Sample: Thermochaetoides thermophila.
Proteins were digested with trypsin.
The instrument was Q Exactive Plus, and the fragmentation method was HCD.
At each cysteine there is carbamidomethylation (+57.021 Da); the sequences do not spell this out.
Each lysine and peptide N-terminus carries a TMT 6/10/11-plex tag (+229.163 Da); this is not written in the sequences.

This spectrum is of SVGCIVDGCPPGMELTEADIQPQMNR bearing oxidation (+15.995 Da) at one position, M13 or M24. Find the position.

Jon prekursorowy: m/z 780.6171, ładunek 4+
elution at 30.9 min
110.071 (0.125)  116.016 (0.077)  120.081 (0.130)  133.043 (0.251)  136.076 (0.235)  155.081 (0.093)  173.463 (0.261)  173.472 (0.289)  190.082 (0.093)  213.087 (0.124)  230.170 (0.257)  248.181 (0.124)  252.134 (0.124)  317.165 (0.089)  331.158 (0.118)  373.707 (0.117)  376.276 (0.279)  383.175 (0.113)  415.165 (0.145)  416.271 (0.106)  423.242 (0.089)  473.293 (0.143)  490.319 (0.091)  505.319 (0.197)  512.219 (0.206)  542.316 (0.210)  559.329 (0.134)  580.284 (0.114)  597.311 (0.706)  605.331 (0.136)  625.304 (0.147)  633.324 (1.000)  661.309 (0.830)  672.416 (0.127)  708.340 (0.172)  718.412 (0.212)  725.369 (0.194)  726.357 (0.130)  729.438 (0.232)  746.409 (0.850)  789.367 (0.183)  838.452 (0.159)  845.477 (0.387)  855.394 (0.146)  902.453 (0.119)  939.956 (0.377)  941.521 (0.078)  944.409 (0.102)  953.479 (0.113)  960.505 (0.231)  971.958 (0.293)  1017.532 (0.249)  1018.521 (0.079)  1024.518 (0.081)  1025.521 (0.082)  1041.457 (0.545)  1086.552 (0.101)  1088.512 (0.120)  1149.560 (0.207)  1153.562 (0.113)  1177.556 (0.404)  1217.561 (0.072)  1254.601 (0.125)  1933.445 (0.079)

The ion evidence from y5 at 661.309, y6 at 789.367 and y9 at 1088.512 matches a modified M24 and not a modification on M13. The site of modification is M24; the peptide is SVGCIVDGCPPGMELTEADIQPQM[Oxidation]NR.

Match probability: 0.99
Marked peaks: immonium C(cam) at 133.043 | whole tag at 230.170 | int PPG at 252.134 | y5(2+) at 331.158 | int PPGM at 383.175 | int PGME at 415.165 | b2 at 416.271 | b3 at 473.293 | int PPGME at 512.219 | y5-64 at 597.311 | a4 at 605.331 | int PPGMEL at 625.304 | b4 at 633.324 | y5 at 661.309 | a5 at 718.412 | y6-64 at 725.369 | b5 at 746.409 | y6 at 789.367 | y7-64 at 838.452 | b6 at 845.477 | y7 at 902.453 | y17-64(2+) at 939.956 | y8-64 at 953.479 | b7 at 960.505 | y17(2+) at 971.958 | b8 at 1017.532 | y9-64 at 1024.518 | y9-64 isotope at 1025.521 | y9 at 1088.512 | a9 at 1149.560 | y10-64 at 1153.562 | b9 at 1177.556 | y10 at 1217.561 | y11-64 at 1254.601